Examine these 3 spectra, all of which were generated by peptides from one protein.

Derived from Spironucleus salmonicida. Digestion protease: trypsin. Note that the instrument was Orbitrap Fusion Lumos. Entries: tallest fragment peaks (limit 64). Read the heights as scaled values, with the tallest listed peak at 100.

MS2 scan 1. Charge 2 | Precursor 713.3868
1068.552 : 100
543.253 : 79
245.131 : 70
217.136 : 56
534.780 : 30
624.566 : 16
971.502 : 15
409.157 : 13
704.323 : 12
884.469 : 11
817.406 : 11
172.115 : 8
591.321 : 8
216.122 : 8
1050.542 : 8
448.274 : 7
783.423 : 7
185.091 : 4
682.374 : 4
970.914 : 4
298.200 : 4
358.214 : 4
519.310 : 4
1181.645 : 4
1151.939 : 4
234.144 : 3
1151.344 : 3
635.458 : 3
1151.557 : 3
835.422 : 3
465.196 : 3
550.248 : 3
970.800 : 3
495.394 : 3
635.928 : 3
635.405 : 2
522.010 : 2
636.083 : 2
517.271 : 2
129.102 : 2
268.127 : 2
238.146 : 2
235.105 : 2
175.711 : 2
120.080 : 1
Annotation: y10 = 1068.552; b2 = 245.131; a2 = 217.136; y10++ = 534.780; y9 = 971.502; y8 = 884.469; y11++ = 591.321; y10-H2O = 1050.542; y4 = 448.274; y7 = 783.423; PS internal = 185.091; y6 = 682.374; b3 = 358.214; y5 = 519.310; y11 = 1181.645; y2 = 234.144; PSTTY internal = 550.248; y1-H2O = 129.102; YA internal = 235.105
Shortlist: {"MLIPSTTYATISK": "very strong"}

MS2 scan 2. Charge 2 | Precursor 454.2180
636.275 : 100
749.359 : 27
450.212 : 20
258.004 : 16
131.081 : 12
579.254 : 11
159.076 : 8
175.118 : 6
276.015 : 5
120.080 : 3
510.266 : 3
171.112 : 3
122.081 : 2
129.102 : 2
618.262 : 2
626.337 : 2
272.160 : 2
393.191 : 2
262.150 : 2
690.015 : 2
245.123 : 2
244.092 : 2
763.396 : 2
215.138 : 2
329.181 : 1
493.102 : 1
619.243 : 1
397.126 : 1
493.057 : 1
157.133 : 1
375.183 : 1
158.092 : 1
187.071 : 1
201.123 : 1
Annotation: y6 = 636.275; y7 = 749.359; y4 = 450.212; a2 = 131.081; y5 = 579.254; b2 = 159.076; y1 = 175.118; IG internal = 171.112; y6-H2O = 618.262; b3 = 272.160; y3 = 393.191; y2 = 262.150; y2-NH3 = 245.123; GEG internal = 244.092; b4 = 329.181; y6-NH3 = 619.243; y7++ = 375.183; y1-NH3 = 158.092; GE internal = 187.071
Shortlist: {"SAIGEGMSR": "very strong"}

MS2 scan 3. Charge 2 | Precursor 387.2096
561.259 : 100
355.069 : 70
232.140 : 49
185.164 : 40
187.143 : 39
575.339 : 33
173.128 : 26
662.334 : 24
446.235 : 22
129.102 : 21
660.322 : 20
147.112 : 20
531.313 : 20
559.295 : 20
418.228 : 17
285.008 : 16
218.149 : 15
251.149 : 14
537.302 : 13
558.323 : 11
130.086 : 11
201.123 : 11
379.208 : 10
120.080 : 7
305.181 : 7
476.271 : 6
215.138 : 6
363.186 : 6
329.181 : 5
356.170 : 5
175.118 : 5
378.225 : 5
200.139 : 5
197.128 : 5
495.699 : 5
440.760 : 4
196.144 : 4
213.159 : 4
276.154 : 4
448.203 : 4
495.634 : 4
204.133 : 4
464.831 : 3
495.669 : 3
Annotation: y5 = 561.259; y2 = 232.140; a2 = 185.164; y4 = 446.235; y6 = 660.322; y1 = 175.118; b2 = 213.159
Shortlist: {"LVDVDGR": "very strong"}

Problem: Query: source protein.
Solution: Vacuolar ATP synthase subunit B (SS50377_13022, V6LQL3).

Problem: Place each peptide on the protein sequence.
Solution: MLIPSTTYATISK (1-13), LVDVDGR (173-179), SAIGEGMSR (453-461).

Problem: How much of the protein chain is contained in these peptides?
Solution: 29 of 555 residues covered (5%).